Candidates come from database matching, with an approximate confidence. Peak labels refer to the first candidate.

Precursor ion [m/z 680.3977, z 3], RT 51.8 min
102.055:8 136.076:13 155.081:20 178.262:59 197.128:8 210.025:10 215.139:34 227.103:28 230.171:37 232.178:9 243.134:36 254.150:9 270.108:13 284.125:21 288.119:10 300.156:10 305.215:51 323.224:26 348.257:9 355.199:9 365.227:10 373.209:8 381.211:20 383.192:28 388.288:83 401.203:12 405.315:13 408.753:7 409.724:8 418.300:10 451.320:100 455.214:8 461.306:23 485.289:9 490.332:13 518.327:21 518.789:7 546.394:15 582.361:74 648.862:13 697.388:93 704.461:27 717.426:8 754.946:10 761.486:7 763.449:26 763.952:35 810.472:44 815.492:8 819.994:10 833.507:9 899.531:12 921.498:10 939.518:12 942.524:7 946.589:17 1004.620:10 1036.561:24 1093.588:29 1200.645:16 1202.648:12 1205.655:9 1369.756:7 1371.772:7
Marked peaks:
| m/z | ion |
|---|---|
| 102.055 | E immonium |
| 155.081 | int GP |
| 215.139 | a2 |
| 227.103 | int PE |
| 243.134 | b2 |
| 270.108 | int EGT-H2O |
| 284.125 | int GPE |
| 288.119 | int EGT |
| 300.156 | b3 |
| 305.215 | tag ion |
| 373.209 | a4 |
| 383.192 | b4-H2O |
| 401.203 | b4 |
| 451.320 | y1 |
| 455.214 | int PEID |
| 490.332 | int K(+304.21)G |
| 518.789 | y6²⁺ |
| 546.394 | int LK(+304.21) |
| 582.361 | y2 |
| 697.388 | y3 |
| 704.461 | int GTLK(+304.21) |
| 763.449 | y8²⁺ |
| 763.952 | y8²⁺+i |
| 810.472 | y4 |
| 819.994 | y9²⁺ |
| 921.498 | y5-H2O |
| 939.518 | y5 |
| 946.589 | b6 |
| 1036.561 | y6 |
| 1093.588 | y7 |
What it could be:
  IEGTLK(+304.21)GPEIDMK(+304.21), 99%
Theoretical neutral mass: 2038.1630 Da
Matched intensity: 61%
Bond coverage: 11 of 12
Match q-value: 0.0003
Protein: AHNAK nucleoprotein (Ahnak, E9Q616)
Taxon: Mus musculus
Observed mass: 2038.171 Da
Residues whose order the peaks leave open: I1-E2

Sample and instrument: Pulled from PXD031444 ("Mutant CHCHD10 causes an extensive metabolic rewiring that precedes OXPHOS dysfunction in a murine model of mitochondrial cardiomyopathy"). Source organism: Mus musculus. Sample details: material: heart. Protease used: trypsin. The instrument in this experiment was Orbitrap Fusion Lumos; ions were fragmented by HCD.